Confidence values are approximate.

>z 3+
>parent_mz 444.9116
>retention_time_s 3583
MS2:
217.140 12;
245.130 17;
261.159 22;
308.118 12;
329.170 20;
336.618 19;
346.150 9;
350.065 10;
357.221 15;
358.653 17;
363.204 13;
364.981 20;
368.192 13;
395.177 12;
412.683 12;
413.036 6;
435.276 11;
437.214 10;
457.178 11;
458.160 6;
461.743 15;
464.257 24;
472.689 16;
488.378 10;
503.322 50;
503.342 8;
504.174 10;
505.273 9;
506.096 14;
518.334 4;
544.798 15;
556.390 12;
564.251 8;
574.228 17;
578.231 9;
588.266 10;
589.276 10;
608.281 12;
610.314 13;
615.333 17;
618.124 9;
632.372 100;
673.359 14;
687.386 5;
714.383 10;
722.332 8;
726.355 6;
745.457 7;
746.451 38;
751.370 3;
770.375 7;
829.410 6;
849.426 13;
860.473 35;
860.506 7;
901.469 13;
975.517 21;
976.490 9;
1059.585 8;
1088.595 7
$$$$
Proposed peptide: LMIDDIESLRK
Assignment confidence: 99%
Runners-up: none in contention
PTMs: none
Monoisotopic mass: 1331.7119 Da
Intensity explained: 36%
Cleavages seen: 7 of 10
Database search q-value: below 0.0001
From protein: Peptidase family S33 (Fjoh_0689, A5FM48)
Protein positions: 100-110
Taxon: Flavobacterium johnsoniae
Assigned peaks: a2 217.140, b2 245.130, internal SLR 357.221, y4 503.322, y9++ 544.798, b5 588.266, y10++ 610.314, y5-NH3 615.333, y5 632.372, y6 745.457, y7 860.473, y8 975.517, y9 1088.595

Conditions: The sample material stems from Flavobacterium johnsoniae. Conditions of this sample: medium: CYE medium. The peptides come from proteins digested with trypsin. Recorded on timsTOF Pro.